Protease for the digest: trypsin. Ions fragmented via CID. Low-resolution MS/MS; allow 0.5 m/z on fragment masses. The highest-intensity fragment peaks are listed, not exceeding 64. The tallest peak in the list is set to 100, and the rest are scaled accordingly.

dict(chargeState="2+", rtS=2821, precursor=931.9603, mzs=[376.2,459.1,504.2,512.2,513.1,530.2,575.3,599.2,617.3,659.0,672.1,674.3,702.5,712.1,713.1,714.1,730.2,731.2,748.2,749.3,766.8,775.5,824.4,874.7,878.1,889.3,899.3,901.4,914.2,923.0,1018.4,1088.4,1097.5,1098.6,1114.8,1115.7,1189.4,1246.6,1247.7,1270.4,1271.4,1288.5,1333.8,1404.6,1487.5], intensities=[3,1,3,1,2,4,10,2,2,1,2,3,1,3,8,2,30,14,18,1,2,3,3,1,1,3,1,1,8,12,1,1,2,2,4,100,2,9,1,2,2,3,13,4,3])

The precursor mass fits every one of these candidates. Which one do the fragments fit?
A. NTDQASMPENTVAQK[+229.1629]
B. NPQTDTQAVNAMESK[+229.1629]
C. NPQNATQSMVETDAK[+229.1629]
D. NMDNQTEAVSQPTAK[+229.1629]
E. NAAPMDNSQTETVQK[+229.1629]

Chosen: A (NTDQASMPENTVAQK[+229.1629]).

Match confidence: 99%
Interpreted peaks: 376.2 y1; 504.2 y2; 575.3 y3; 674.3 y4; 775.5 y5; 889.3 y6; 1115.7 y8; 1246.6 y9; 1333.8 y10; 1404.6 y11; 766.8 y12^2+; 824.4 y13^2+; 459.1 b4; 530.2 b5; 617.3 b6; 748.2 b7; 1088.4 b10; 1189.4 b11; 1288.5 b12; 1487.5 b14; 1097.5 y8-H2O; 1098.6 y8-NH3; 513.1 b5-NH3; 599.2 b6-H2O; 730.2 b7-H2O; 923.0 prec-H2O^2+; 749.3 b7 isotope; 1247.7 y9 isotope